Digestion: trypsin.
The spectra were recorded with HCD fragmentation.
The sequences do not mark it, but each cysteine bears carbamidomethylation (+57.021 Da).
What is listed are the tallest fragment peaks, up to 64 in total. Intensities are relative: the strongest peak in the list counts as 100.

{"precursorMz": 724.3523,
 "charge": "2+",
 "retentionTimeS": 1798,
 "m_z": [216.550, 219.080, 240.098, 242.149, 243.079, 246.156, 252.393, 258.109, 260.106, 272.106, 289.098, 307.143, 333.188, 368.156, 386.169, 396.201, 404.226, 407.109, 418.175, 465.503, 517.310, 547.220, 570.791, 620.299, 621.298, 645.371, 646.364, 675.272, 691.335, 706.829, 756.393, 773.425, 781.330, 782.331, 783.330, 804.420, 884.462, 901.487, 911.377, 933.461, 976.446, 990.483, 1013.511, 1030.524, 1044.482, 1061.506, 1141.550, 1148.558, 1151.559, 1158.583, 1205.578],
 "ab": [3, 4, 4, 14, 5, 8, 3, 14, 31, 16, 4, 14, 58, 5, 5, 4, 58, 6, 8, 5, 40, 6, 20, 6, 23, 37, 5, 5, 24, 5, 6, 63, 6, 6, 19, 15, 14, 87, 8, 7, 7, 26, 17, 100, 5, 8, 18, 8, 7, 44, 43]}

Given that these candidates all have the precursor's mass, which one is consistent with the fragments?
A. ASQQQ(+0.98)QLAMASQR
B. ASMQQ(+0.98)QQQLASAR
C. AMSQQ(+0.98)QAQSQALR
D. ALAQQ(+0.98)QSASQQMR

Answer: B, ASMQQ(+0.98)QQQLASAR.

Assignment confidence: near certain
Explained peaks: 246.156: y2+ +AR | 333.188: y3+ +S | 404.226: y4+ +A | 517.310: y5+ +L | 645.371: y6+ +Q | 773.425: y7+ +Q | 901.487: y8+ +Q | 1030.524: y9+ +Q(+0.98) | 1158.583: y10+ +Q | 418.175: b4+ | 547.220: b5+ +Q(+0.98) | 675.272: b6+ +Q | 1044.482: b9+ +QQL | 756.393: y7-NH3+ | 884.462: y8-NH3+ | 1013.511: y9-NH3+ | 1141.550: y10-NH3+ | 570.791: y10-H2O++ | 272.106: b3-H2O+ | 219.080: int(SM) | 242.149: int(QL) | 258.109: int(QQ(+0.98)) | 260.106: int(MQ) | 386.169: int(QQ(+0.98)Q)